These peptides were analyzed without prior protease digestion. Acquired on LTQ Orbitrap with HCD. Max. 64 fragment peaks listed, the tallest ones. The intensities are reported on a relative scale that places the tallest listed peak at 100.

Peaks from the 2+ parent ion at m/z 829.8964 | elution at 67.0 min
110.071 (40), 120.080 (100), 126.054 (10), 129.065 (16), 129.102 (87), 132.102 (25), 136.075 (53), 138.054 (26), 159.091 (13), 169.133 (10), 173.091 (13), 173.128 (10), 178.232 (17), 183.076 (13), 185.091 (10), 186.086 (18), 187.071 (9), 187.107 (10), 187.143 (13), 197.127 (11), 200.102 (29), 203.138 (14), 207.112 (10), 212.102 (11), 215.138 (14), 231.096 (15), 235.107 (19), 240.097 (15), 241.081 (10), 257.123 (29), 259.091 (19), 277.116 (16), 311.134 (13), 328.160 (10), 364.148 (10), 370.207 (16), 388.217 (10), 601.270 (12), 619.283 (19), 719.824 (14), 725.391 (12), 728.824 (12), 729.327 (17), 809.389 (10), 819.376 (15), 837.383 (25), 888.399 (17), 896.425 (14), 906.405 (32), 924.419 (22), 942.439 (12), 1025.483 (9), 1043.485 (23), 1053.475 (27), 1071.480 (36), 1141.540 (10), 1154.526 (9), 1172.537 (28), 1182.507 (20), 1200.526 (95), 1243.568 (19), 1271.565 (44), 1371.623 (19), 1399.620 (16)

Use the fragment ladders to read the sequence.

Since the precursor at m/z 829.8964 has charge 2+, its neutral mass is 1657.778 Da.

y series, read from the C-terminus, beginning at water plus a proton (19.018):
y1 132.102: +113.084 = L/I
y2 203.138: +71.036 = A
y4 388.217: +185.079 = tentatively A + N, or G + Q, order unknown
Spacing between the final y ion and MH+: 1270.57 = an unread stretch

Take a proton (1.007) as the start and read the b series from the N-terminus:
b2 259.091: +258.084 = a mass that would fit E + E
b(n) 619.283: +360.192 = an unread stretch
b(n) 837.383: +218.100 = tentatively A + F, order unknown
b(n) 924.419: +87.036 = S
b(n) 1071.480: +147.061 = F
b(n) 1200.526: +129.046 = E
b(n) 1271.565: +71.039 = A
b(n) 1399.620: +128.055 = Q
From the last b ion to the whole peptide (MH+, less water): 241.15 = tentatively L/I + Q, order unknown

Between the cleavages of b 1399.620 and y 203.138, by the precursor mass: 57.03 = G

These steps get as far as [258.084][360.192][218.100]SFEAQGAL, leaving the gaps open. L stands for leucine or isoleucine, which have the same mass.

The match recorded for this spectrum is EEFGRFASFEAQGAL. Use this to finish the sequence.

- EE: calculated 258.085, observed 258.084
- FGR: calculated 360.191, observed 360.192
- FA: calculated 218.106, observed 218.100
Its calculated mass is 1657.774 Da, and the precursor gives 1657.778.

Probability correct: 0.99
Fragment matches: 120.080 (immonium F); 129.065 (int. GA); 132.102 (y1); 186.086 (int. QG); 200.102 (int. AQ); 203.138 (y2); 207.112 (int. SF-CO); 231.096 (a2); 235.107 (int. SF); 241.081 (b2-H2O); 257.123 (int. AQG); 259.091 (b2); 277.116 (int. EF); 328.160 (int. AQGA); 364.148 (int. SFE); 370.207 (y4-H2O); 388.217 (y4); 601.270 (b5-H2O); 619.283 (b5); 719.824 (b13-H2O^2); 728.824 (b13^2); 729.327 (b13^2+i); 809.389 (a7); 819.376 (b7-H2O); 837.383 (b7); 896.425 (a8); 906.405 (b8-H2O); 924.419 (b8); 1043.485 (a9); 1053.475 (b9-H2O); 1071.480 (b9); 1172.537 (a10); 1182.507 (b10-H2O); 1200.526 (b10); 1243.568 (a11); 1271.565 (b11); 1371.623 (a12); 1399.620 (b12)